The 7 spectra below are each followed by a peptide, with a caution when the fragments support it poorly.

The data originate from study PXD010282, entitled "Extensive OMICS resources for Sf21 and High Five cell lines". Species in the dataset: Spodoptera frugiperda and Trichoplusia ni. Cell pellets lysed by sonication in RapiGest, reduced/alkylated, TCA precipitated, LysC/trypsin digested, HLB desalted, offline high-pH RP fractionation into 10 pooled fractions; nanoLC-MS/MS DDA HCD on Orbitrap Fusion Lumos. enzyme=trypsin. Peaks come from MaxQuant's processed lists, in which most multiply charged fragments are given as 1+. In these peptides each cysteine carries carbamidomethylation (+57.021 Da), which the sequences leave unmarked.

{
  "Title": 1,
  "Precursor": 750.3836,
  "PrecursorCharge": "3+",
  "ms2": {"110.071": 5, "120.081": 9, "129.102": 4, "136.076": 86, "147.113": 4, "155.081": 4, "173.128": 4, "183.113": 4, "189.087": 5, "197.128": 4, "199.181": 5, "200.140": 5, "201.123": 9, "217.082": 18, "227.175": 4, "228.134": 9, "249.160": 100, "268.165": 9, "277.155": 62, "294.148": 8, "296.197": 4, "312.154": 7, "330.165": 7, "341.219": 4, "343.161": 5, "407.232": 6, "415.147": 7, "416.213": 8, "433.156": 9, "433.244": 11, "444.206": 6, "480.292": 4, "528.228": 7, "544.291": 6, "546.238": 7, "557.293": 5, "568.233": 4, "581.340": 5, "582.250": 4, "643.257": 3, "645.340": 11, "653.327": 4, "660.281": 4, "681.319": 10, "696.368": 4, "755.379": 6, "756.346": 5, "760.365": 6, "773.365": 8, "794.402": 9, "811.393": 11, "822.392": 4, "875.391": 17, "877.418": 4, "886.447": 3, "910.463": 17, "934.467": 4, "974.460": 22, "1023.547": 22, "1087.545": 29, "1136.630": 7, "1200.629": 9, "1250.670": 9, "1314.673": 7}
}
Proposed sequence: LYISETDLNILVDDTHLM[Oxidation]K 99%
Marked peaks:
249.160: a(2)
136.076: imm Y
277.155: b(2)
1087.545: y(9)
974.460: y(8)
1023.547: y(9)-CH4SO
217.082: SE internal
910.463: y(8)-CH4SO
875.391: y(7)
645.340: y(5)
811.393: y(7)-CH4SO
201.123: IS internal
228.134: LN internal
433.156: SETD internal
1200.629: y(10)
1250.670: y(11)-CH4SO
294.148: y(2)
1314.673: y(11)
1136.630: y(10)-CH4SO
330.165: ISE internal
312.154: ISE-H2O internal
760.365: y(6)
444.206: TDLN internal
407.232: y(3)
544.291: y(4)
189.087: SE-CO internal
581.340: y(5)-CH4SO
199.181: IL-CO internal
343.161: DLN internal
200.140: LN-CO internal
110.071: imm H
183.113: IS-H2O internal
173.128: IS-CO internal
147.113: y(1)
696.368: y(6)-CH4SO
227.175: IL internal
129.102: y(1)-H2O
480.292: y(4)-CH4SO
341.219: LNI internal
822.392: b(7)

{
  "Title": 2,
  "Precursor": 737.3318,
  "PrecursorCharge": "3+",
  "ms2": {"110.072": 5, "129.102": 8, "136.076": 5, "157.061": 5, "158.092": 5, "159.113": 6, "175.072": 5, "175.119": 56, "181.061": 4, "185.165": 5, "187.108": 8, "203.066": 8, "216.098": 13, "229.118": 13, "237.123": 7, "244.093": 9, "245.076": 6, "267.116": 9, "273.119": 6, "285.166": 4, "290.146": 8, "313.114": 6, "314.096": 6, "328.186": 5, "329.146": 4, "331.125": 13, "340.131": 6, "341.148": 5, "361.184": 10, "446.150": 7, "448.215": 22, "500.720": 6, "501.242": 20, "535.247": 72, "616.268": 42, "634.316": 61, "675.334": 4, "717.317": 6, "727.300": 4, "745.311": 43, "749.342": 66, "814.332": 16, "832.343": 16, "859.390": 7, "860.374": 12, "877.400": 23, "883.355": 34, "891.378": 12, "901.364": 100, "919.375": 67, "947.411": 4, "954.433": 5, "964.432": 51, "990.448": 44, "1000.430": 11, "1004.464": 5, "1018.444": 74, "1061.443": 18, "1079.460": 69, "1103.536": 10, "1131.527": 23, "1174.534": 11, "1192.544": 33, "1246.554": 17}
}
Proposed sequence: RQTDDESSVLDSQDVSSADR 99%
Marked peaks:
901.364: b(8)-H2O
1018.444: b(9)
535.247: y(5)
1079.460: y(10)
919.375: b(8)
749.342: y(7)
634.316: y(6)
175.119: y(1)
964.432: y(9)
990.448: a(9)
745.311: b(6)
616.268: b(5)
1192.544: y(11)
877.400: y(8)
1131.527: b(10)
448.215: y(4)
501.242: b(4)
1061.443: y(10)-H2O
1246.554: b(11)
814.332: b(7)-H2O
832.343: b(7)
331.125: DSQ internal
229.118: LD internal
216.098: y(4)-NH3++
891.378: a(8)
860.374: y(8)-NH3
1000.430: b(9)-H2O
1174.534: y(11)-H2O
1103.536: a(10)
361.184: y(3)
244.093: QD internal
187.108: SV internal
290.146: y(2)
203.066: DS internal
859.390: y(8)-H2O
446.150: DSQD internal
245.076: DE internal
313.114: DSQ-H2O internal
159.113: SV-CO internal
500.720: b(9)-H2O++
273.119: y(2)-NH3
717.317: a(6)
158.092: y(1)-NH3
175.072: SS internal
328.186: VLD internal
157.061: SS-H2O internal
285.166: b(2)
727.300: b(6)-H2O
947.411: y(9)-NH3

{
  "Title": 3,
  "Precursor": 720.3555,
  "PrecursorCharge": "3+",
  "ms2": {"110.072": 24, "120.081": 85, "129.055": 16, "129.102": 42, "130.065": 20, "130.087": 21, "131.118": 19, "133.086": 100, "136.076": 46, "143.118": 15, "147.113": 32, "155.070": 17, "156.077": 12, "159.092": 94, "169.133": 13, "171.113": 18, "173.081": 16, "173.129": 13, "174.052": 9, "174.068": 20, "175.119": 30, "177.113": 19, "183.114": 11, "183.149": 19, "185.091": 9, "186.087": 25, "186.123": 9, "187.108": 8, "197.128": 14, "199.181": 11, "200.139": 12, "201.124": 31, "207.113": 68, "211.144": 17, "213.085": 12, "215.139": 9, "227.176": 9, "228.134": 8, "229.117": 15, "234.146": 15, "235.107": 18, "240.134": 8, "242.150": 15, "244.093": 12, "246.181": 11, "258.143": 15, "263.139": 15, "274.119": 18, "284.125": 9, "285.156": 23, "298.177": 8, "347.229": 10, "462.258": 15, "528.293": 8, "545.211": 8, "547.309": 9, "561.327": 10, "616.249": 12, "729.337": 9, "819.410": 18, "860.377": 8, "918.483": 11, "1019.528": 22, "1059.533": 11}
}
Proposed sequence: LQTSVQDLSSFDQYATEVK 90%
Protein: V-type proton ATPase subunit H isoform X1 (LOC118271665, A0A9R0D7N0); Position in protein: 400-418
Marked peaks:
120.081: imm F
136.076: imm Y
129.102: y(1)-H2O
147.113: y(1)
130.087: y(1)-NH3
242.150: b(2)
246.181: y(2)
1059.533: b(10)
547.309: y(5)

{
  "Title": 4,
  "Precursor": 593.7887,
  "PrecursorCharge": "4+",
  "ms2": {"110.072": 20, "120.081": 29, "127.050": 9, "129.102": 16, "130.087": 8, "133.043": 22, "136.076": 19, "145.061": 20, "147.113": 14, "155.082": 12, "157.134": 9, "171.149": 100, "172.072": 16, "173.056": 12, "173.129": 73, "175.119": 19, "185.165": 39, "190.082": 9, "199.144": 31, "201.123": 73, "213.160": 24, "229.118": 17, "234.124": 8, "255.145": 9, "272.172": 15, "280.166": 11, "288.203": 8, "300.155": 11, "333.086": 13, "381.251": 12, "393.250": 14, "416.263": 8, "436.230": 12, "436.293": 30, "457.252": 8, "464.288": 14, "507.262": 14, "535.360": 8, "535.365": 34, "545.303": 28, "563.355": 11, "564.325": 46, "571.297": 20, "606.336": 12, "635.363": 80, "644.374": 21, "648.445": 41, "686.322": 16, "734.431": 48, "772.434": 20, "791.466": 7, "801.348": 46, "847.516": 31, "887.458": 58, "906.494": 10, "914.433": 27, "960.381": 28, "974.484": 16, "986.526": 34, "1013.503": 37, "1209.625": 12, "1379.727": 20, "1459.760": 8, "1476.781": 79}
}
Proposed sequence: DGCLNHIEENDEVLVAGFGRK 90%
Marked peaks:
635.363: y(6)
734.431: y(7)
564.325: y(5)
847.516: y(8)
120.081: imm F
133.043: imm C(cam)
110.072: imm H
145.061: a(2)
129.102: y(1)-H2O
147.113: y(1)
333.086: b(3)
173.056: b(2)
130.087: y(1)-NH3

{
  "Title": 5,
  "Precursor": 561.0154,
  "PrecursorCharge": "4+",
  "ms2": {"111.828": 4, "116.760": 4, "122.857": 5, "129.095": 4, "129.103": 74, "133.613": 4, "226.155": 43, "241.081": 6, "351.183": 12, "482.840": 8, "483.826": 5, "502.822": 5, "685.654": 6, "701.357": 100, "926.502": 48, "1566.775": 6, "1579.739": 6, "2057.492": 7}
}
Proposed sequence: EEEKPANGSNGSDPKPGPSTSR 60%; else something else 40%
Marked peaks:
701.357: y(7)
926.502: y(9)
226.155: KP internal
351.183: y(7)++
241.081: b(2)-H2O

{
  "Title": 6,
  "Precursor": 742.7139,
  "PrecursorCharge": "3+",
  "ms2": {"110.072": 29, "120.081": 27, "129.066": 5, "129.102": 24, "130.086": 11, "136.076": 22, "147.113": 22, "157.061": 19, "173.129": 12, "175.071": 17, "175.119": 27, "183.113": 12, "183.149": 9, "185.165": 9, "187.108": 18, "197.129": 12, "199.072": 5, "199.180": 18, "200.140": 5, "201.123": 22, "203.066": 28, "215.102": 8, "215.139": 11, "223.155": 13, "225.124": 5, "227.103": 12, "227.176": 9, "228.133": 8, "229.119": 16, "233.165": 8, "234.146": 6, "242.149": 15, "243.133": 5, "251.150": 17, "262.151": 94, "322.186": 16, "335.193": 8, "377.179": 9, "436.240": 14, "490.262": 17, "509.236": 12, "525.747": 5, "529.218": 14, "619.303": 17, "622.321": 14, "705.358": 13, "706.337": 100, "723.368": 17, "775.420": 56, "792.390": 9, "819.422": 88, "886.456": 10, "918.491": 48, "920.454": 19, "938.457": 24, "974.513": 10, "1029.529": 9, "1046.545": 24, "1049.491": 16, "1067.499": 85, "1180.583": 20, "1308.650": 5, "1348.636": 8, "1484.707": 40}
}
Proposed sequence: EELHLTSQELQVLSELDSR 98%
Marked peaks:
706.337: y(6)
262.151: y(2)
819.422: y(7)
1067.499: b(9)
918.491: y(8)
110.072: imm H
203.066: DS internal
175.119: y(1)
1046.545: y(9)
938.457: b(8)
201.123: LS internal
1180.583: b(10)
920.454: b(8)-H2O
251.150: LH internal
619.303: y(5)
723.368: b(6)
490.262: y(4)
175.071: DS-CO internal
229.119: LD internal
1049.491: b(9)-H2O
242.149: LQ internal
622.321: b(5)
223.155: LH-CO internal
705.358: b(6)-H2O
509.236: b(4)
197.129: LT-H2O internal
173.129: LS-CO internal
183.113: LS-H2O internal
215.139: LT internal
792.390: b(7)-H2O
1029.529: y(9)-NH3
377.179: y(3)
228.133: QV internal
225.124: EL-H2O internal
200.140: QV-CO internal
1308.650: b(11)
243.133: EL internal
525.747: b(9)-NH3++

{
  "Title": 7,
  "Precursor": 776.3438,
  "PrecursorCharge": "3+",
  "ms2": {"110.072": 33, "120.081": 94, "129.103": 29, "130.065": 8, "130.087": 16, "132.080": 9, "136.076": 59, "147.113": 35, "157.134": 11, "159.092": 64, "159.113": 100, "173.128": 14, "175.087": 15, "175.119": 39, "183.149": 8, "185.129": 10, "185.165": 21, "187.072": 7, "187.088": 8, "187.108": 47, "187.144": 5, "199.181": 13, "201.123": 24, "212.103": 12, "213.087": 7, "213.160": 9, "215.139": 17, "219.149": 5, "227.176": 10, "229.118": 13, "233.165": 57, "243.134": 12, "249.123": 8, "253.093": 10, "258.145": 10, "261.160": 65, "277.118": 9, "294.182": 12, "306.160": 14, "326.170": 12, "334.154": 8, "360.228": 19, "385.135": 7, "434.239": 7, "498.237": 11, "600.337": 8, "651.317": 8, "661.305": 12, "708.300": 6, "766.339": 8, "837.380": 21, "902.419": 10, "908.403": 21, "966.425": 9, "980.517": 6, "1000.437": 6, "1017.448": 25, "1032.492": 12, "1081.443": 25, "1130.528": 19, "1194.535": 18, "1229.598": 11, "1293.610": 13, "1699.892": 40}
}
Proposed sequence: SVWFLDHDYLENM[Oxidation]YGM[Oxidation]FK 90%
Marked peaks:
159.113: a(2)
120.081: imm F
159.092: imm W
136.076: imm Y
187.108: b(2)
147.113: y(1)
110.072: imm H
129.103: y(1)-H2O
130.087: y(1)-NH3
661.305: y(5)
294.182: y(2)
498.237: y(4)
434.239: y(4)-CH4SO